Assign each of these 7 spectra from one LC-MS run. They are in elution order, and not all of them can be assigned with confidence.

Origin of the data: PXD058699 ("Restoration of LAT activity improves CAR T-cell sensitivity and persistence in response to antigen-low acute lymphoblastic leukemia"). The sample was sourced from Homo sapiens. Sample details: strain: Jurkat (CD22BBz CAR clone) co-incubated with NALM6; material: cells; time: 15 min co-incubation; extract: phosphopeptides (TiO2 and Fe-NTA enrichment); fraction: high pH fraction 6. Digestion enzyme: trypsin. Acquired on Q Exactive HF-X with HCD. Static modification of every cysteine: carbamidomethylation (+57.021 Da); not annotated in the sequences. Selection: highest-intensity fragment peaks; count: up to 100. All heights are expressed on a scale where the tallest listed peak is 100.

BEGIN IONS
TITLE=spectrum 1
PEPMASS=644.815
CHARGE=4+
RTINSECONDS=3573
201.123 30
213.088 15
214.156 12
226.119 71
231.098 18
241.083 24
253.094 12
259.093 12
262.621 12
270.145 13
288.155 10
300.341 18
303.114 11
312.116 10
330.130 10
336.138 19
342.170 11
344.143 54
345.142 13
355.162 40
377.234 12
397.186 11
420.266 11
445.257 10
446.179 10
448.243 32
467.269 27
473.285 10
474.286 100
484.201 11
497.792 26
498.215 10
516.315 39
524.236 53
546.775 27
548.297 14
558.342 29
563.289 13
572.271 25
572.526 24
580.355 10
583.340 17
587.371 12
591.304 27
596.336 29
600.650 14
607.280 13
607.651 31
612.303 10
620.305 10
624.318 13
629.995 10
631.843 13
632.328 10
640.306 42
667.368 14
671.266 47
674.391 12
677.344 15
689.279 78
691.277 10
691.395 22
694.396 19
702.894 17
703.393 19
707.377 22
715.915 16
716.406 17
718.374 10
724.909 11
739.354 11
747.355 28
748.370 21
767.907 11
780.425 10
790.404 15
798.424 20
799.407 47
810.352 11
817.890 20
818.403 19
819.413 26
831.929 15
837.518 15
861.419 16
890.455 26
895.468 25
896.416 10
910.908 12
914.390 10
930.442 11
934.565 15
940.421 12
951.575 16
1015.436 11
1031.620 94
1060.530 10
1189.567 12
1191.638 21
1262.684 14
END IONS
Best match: R(+6.02)T(+79.97)PTM(+15.99)PQEEAAACPPHILPPEK(+4.03)
Posterior probability: 99%
Could also be: none
PTMs: a heavy SILAC label on R1, phosphorylation on T2, oxidation on M5 and a SILAC label on K22; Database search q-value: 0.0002; Precursor neutral mass: 2575.231 Da; Order not fixed by the main ion series: R1-T2, P3-M5, P6-Q7, H16-I17, P20-K22
Interpreted peaks:
* 262.621 = b_4-H2O 2+
* 303.114 = AAC internal
* 330.130 = EEA internal
* 336.138 = b_5-H2O 2+
* 344.143 = b_2
* 345.142 = b_5 2+
* 355.162 = PQE internal
* 377.234 = y_3
* 445.257 = PPHI internal
* 474.286 = y_4
* 484.201 = PQEE internal
* 516.315 = y_9 2+
* 524.236 = b_4-H2O
* 558.342 = PPHIL internal
* 587.371 = y_5
* 591.304 = b_5-H3PO4
* 596.336 = y_10 2+
* 629.995 = y_17 3+
* 631.843 = y_11 2+
* 640.306 = p-H2O 4+
* 667.368 = y_12 2+
* 671.266 = b_5-H2O
* 689.279 = b_5
* 702.894 = y_13 2+
* 703.393 = y_13 2+ isotope
* 831.929 = y_15 2+
* 837.518 = y_7
* 914.390 = b_7
* 934.565 = y_8
* 1031.620 = y_9
* 1191.638 = y_10
* 1262.684 = y_11

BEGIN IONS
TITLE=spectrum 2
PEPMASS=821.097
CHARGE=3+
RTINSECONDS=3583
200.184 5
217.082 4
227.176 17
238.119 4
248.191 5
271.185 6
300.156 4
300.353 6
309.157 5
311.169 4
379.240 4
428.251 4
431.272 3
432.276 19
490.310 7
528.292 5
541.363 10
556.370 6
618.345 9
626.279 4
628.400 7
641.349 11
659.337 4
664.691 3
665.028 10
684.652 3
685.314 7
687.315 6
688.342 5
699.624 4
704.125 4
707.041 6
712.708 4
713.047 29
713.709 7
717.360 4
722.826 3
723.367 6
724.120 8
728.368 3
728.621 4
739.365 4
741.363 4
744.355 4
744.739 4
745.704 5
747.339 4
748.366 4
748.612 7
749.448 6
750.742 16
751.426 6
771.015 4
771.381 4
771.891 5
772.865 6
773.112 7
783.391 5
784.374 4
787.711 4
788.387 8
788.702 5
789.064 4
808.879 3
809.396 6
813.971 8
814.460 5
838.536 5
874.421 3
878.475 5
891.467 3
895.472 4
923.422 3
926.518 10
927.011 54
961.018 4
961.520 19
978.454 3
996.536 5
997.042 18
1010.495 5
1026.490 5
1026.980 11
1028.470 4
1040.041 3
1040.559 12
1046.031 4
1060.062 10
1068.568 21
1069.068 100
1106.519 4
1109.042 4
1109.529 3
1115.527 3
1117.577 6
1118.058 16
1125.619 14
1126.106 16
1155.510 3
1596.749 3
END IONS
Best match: ILGSAS(+79.97)PEEEQEK(+4.03)PILDR(+6.02)PTR(+6.02)
Posterior probability: 99%
Could also be: none
PTMs: phosphorylation on S6, a SILAC label on K13, a heavy SILAC label on R18 and a heavy SILAC label on R21; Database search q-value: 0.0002; Precursor neutral mass: 2460.269 Da; Order not fixed by the main ion series: G3-S4, A5-S6, P7-E8, E10-E12, P14-D17, P19-R21
Interpreted peaks:
* 227.176 = b_2
* 271.185 = y_4 2+
* 379.240 = y_3
* 490.310 = y_8 2+
* 541.363 = y_4
* 556.370 = y_9 2+
* 745.704 = y_19 3+
* 749.448 = y_12 2+
* 813.971 = y_13 2+
* 927.011 = y_15 2+
* 961.520 = y_16-H3PO4 2+
* 997.042 = y_17-H3PO4 2+
* 1040.559 = y_18-H3PO4 2+
* 1046.031 = y_17 2+
* 1069.068 = y_19-H3PO4 2+
* 1118.058 = y_19 2+
* 1125.619 = y_20-H3PO4 2+

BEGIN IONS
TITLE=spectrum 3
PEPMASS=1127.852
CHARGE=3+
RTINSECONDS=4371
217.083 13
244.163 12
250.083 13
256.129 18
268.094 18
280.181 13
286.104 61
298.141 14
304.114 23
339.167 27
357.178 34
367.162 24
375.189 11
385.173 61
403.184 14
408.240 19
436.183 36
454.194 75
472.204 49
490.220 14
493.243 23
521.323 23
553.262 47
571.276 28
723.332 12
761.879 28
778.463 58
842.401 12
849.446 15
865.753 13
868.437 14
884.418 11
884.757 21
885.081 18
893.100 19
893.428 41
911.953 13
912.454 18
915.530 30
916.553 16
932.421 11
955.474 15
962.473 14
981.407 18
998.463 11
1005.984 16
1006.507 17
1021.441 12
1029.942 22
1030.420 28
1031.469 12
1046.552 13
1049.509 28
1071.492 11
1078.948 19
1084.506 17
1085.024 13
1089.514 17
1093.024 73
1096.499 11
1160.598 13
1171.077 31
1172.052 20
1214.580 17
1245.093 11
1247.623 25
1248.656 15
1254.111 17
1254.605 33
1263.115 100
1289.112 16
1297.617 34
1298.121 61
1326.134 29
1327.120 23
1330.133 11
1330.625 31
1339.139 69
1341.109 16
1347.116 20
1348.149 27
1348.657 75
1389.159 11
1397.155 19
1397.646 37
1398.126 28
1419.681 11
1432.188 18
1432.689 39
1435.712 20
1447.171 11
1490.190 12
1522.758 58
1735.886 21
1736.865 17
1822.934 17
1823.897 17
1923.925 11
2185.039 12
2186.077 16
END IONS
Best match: ESSVSVTS(+79.97)PSGVSSSTSGGVSSTSNMHGSLLQEK(+4.03)
Posterior probability: 95%
Could also be: none
PTMs: phosphorylation on S8 and a SILAC label on K34; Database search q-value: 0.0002; Precursor neutral mass: 3380.534 Da; Order not fixed by the main ion series: E1-S2, T7-S8, G11-V12, G18-V20, S22-T23, G28-L30, E33-K34
Interpreted peaks:
* 217.083 = b_2
* 280.181 = y_2
* 286.104 = b_3-H2O
* 304.114 = b_3
* 375.189 = a_4
* 385.173 = b_4-H2O
* 403.184 = b_4
* 408.240 = y_3
* 472.204 = b_5-H2O
* 490.220 = b_5
* 521.323 = y_4
* 571.276 = b_6-H2O
* 761.879 = y_14 2+
* 778.463 = y_7
* 868.437 = y_17 2+
* 911.953 = y_18 2+
* 912.454 = y_18 2+ isotope
* 915.530 = y_8
* 962.473 = y_19 2+
* 1005.984 = y_20 2+
* 1046.552 = y_9
* 1049.509 = y_21 2+
* 1084.506 = y_22-NH3 2+
* 1093.024 = y_22 2+
* 1160.598 = y_10
* 1171.077 = y_24 2+
* 1214.580 = y_25 2+
* 1247.623 = y_11
* 1254.111 = y_26-H2O 2+
* 1254.605 = y_26-NH3 2+
* 1263.115 = y_26 2+
* 1297.617 = y_27-H3PO4 2+
* 1298.121 = y_27-H3PO4 2+ isotope
* 1348.149 = y_28-H3PO4 2+
* 1348.657 = y_28-H3PO4 2+ isotope
* 1397.155 = y_28 2+
* 1397.646 = y_28 2+ isotope
* 1435.712 = y_13
* 1490.190 = y_30 2+
* 1522.758 = y_14
* 1735.886 = y_17
* 1923.925 = y_19
* 2185.039 = y_22

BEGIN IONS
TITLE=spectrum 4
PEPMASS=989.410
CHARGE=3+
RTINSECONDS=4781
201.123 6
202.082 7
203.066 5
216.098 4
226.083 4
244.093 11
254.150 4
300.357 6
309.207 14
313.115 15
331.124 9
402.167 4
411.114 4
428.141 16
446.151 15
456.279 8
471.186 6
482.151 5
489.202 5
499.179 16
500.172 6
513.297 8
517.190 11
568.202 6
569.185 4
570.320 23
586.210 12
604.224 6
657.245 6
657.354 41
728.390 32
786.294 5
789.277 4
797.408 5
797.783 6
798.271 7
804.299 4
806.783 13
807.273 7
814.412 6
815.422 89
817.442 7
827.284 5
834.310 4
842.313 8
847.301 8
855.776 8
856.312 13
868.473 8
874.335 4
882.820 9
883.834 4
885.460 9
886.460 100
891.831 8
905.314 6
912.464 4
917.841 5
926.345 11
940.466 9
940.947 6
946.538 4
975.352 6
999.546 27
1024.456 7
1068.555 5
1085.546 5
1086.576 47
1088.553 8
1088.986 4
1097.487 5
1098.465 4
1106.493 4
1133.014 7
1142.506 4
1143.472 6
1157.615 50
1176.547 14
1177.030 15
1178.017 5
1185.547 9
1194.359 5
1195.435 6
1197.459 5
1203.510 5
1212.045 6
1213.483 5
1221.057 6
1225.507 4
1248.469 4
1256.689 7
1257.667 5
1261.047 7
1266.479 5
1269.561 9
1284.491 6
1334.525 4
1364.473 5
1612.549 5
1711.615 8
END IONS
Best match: DSQDASAEQS(+79.97)DHDDEVASLASASGGFGTK(+4.03)
Posterior probability: 99%
Could also be: none
PTMs: phosphorylation on S10 and a SILAC label on K29; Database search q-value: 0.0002; Precursor neutral mass: 2965.208 Da; Order not fixed by the main ion series: D1-S2, A7-E8, Q9-E15, G27-K29
Interpreted peaks:
* 201.123 = SL internal
* 202.082 = SGG internal
* 203.066 = b_2
* 216.098 = SQ internal
* 244.093 = QD internal
* 309.207 = y_3
* 313.115 = b_3-H2O
* 331.124 = b_3
* 428.141 = b_4-H2O
* 446.151 = b_4
* 456.279 = y_4
* 499.179 = b_5-H2O
* 513.297 = y_5
* 517.190 = b_5
* 570.320 = y_6
* 586.210 = b_6-H2O
* 604.224 = b_6
* 657.245 = b_7-H2O
* 657.354 = y_7
* 728.390 = y_8
* 786.294 = b_8-H2O
* 797.408 = y_9-H2O
* 804.299 = b_8
* 806.783 = b_15-H3PO4 2+
* 815.422 = y_9
* 855.776 = b_15 2+
* 856.312 = b_16-H3PO4 2+
* 886.460 = y_10
* 891.831 = b_17-H3PO4 2+
* 905.314 = b_16 2+
* 975.352 = b_18-H2O 2+
* 999.546 = y_11
* 1068.555 = y_12-H2O
* 1086.576 = y_12
* 1097.487 = y_22-H3PO4 2+
* 1133.014 = y_23-H3PO4 2+
* 1157.615 = y_13
* 1176.547 = y_24-H3PO4 2+
* 1212.045 = y_25-H3PO4 2+
* 1225.507 = y_24 2+
* 1256.689 = y_14
* 1261.047 = y_25 2+
* 1269.561 = y_26-H3PO4 2+
* 1612.549 = b_15-H3PO4
* 1711.615 = b_16-H3PO4

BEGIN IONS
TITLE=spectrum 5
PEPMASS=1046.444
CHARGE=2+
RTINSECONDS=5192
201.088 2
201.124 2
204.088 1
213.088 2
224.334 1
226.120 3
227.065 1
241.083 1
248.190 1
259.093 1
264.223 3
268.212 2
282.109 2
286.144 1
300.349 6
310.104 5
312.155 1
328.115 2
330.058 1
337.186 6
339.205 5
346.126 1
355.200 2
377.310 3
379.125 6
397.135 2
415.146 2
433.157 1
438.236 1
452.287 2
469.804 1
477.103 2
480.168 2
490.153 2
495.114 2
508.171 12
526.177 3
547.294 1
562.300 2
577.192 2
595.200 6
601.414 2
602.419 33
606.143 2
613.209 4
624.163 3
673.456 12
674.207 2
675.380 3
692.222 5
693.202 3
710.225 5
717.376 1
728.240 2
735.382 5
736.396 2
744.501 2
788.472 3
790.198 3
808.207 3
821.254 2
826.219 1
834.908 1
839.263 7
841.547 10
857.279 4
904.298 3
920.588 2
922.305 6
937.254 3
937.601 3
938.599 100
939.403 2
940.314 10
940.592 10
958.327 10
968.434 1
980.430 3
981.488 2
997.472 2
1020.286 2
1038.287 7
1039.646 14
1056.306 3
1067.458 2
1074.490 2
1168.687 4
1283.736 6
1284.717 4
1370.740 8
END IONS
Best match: ESES(+79.97)ES(+79.97)DETPPAAPQLIK(+4.03)
Posterior probability: 55%
Could also be: ES(+79.97)ES(+79.97)ESDETPPAAPQLIK(+4.03) - 35%; ES(+79.97)ESES(+79.97)DETPPAAPQLIK(+4.03) - 5%
The site of the modification is ambiguous.
Precursor neutral mass: 2090.873 Da
Interpreted peaks for the first candidate:
* 226.120 = PQ internal
* 264.223 = y_2
* 328.115 = b_3-H2O
* 337.186 = PPAA internal
* 339.205 = PQL internal
* 346.126 = b_3
* 377.310 = y_3
* 415.146 = b_4-H3PO4
* 452.287 = PQLI internal
* 469.804 = y_9 2+
* 495.114 = b_4-H2O
* 562.300 = PPAAPQ internal
* 602.419 = y_5
* 673.456 = y_6
* 744.501 = y_7
* 826.219 = b_7-H3PO4
* 841.547 = y_8
* 938.599 = y_9
* 1039.646 = y_10
* 1056.306 = b_9-H3PO4
* 1168.687 = y_11

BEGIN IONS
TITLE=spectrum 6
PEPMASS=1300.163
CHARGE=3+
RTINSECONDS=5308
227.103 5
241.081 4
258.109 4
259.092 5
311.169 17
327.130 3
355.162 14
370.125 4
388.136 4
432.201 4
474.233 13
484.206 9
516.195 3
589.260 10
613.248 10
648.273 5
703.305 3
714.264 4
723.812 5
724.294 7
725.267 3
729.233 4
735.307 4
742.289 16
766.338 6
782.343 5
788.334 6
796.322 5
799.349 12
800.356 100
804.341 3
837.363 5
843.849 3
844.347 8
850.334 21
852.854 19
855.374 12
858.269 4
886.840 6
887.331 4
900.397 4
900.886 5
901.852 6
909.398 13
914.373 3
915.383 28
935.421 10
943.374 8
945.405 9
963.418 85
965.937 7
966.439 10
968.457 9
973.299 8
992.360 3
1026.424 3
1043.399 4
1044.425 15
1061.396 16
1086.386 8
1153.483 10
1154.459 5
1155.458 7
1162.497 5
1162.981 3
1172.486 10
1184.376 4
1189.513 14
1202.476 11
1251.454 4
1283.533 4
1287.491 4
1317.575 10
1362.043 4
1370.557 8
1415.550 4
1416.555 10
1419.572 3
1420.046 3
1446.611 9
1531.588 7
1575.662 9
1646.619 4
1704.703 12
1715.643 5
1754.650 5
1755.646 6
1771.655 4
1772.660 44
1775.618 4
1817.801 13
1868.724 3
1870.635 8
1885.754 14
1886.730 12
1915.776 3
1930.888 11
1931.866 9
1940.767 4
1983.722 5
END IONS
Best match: GSAPHS(+79.97)ESDLPEQEEEILGS(+79.97)DDDEQEDPNDYCK(+4.03)
Posterior probability: 35%
Could also be: GS(+79.97)APHSESDLPEQEEEILGS(+79.97)DDDEQEDPNDYCK(+4.03) - 30%; GSAPHSES(+79.97)DLPEQEEEILGS(+79.97)DDDEQEDPNDYCK(+4.03) - 30%
The site of the modification is ambiguous.
Precursor neutral mass: 3897.467 Da
Interpreted peaks for the first candidate:
* 227.103 = PE internal
* 241.081 = EE-H2O internal
* 258.109 = EQ internal
* 259.092 = EE internal
* 311.169 = y_2
* 327.130 = DPN internal
* 355.162 = PEQ internal
* 370.125 = EEE-H2O internal
* 388.136 = EEE internal
* 432.201 = b_5-H2O
* 474.233 = y_3
* 484.206 = PEQE internal
* 516.195 = EQEE internal
* 589.260 = y_4
* 613.248 = PEQEE internal
* 648.273 = b_7-H3PO4
* 703.305 = y_5
* 723.812 = b_14-H3PO4 2+
* 735.307 = b_8-H3PO4
* 742.289 = PEQEEE internal
* 782.343 = y_6-H2O
* 788.334 = b_15-H3PO4 2+
* 800.356 = y_6
* 850.334 = b_9-H3PO4
* 852.854 = b_16-H3PO4 2+
* 901.852 = b_16 2+
* 909.398 = b_17-H3PO4 2+
* 915.383 = y_7
* 943.374 = y_16-H3PO4 2+
* 963.418 = b_10-H3PO4
* 965.937 = b_18-H3PO4 2+
* 966.439 = b_18-H3PO4 2+ isotope
* 992.360 = y_16 2+
* 1026.424 = y_8-H2O
* 1044.425 = y_8
* 1061.396 = b_10
* 1155.458 = y_9-NH3
* 1172.486 = y_9
* 1189.513 = b_12-H3PO4
* 1287.491 = b_12
* 1317.575 = b_13-H3PO4
* 1370.557 = y_23-H3PO4 2+
* 1415.550 = b_13
* 1416.555 = y_11
* 1446.611 = b_14-H3PO4
* 1531.588 = y_12
* 1575.662 = b_15-H3PO4
* 1646.619 = y_13
* 1704.703 = b_16-H3PO4
* 1715.643 = y_14-H3PO4
* 1772.660 = y_15-H3PO4
* 1817.801 = b_17-H3PO4
* 1868.724 = y_31-H2O 2+
* 1870.635 = y_15
* 1885.754 = y_16-H3PO4
* 1915.776 = b_17
* 1930.888 = b_18-H3PO4
* 1983.722 = y_16

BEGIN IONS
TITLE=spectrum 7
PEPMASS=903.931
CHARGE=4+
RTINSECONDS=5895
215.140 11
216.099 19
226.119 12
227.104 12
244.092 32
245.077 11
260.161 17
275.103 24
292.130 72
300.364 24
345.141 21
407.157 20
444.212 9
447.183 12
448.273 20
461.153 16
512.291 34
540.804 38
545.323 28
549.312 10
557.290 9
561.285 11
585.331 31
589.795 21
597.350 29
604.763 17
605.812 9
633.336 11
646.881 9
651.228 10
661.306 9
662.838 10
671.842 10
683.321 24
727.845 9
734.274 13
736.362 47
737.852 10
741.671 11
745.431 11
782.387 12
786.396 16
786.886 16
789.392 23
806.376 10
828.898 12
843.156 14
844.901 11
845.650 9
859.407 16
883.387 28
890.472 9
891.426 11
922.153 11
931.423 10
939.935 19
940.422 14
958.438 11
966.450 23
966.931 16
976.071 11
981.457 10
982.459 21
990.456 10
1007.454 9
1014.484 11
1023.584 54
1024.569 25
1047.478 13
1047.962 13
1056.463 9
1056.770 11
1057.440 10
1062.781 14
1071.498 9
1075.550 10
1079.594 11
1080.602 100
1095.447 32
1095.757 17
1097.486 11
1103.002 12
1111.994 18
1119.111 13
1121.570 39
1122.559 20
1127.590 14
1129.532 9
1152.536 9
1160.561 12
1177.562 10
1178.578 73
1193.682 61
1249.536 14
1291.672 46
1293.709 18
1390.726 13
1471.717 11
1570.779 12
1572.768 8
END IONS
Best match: YQDEDTPPQEHISPQITNEVIGPELVHVS(+79.97)EK(+4.03)
Posterior probability: 99%
Could also be: none
PTMs: phosphorylation on S29 and a SILAC label on K31; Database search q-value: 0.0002; Precursor neutral mass: 3611.695 Da; Order not fixed by the main ion series: Y1-Q2, E4-D5, T6-Q15, P23-L25, V26-V28, S29-K31
Interpreted peaks:
* 215.140 = IT internal
* 216.099 = TN internal
* 226.119 = PQ internal
* 227.104 = PE internal
* 244.092 = QD internal
* 245.077 = DE internal
* 275.103 = b_2-NH3
* 292.130 = b_2
* 345.141 = TNE internal
* 407.157 = b_3
* 444.212 = TNEV internal
* 447.183 = y_3
* 448.273 = y_4-H3PO4
* 461.153 = DEDT internal
* 512.291 = y_9-H3PO4 2+
* 540.804 = y_10-H3PO4 2+
* 561.285 = y_9 2+
* 585.331 = y_5-H3PO4
* 589.795 = y_10 2+
* 597.350 = y_11-H3PO4 2+
* 646.881 = y_12-H3PO4 2+
* 651.228 = b_5
* 734.274 = b_6-H2O
* 782.387 = y_6
* 859.407 = y_15-NH3 2+
* 883.387 = b_15 2+
* 931.423 = b_16-NH3 2+
* 939.935 = b_16 2+
* 981.457 = b_17-H2O 2+
* 990.456 = b_17 2+
* 1023.584 = y_9-H3PO4
* 1047.478 = b_18 2+
* 1080.602 = y_10-H3PO4
* 1103.002 = b_19-H2O 2+
* 1111.994 = b_19 2+
* 1121.570 = y_9
* 1152.536 = b_20-H2O 2+
* 1160.561 = y_10-H2O
* 1178.578 = y_10
* 1193.682 = y_11-H3PO4
* 1291.672 = y_11
* 1390.726 = y_12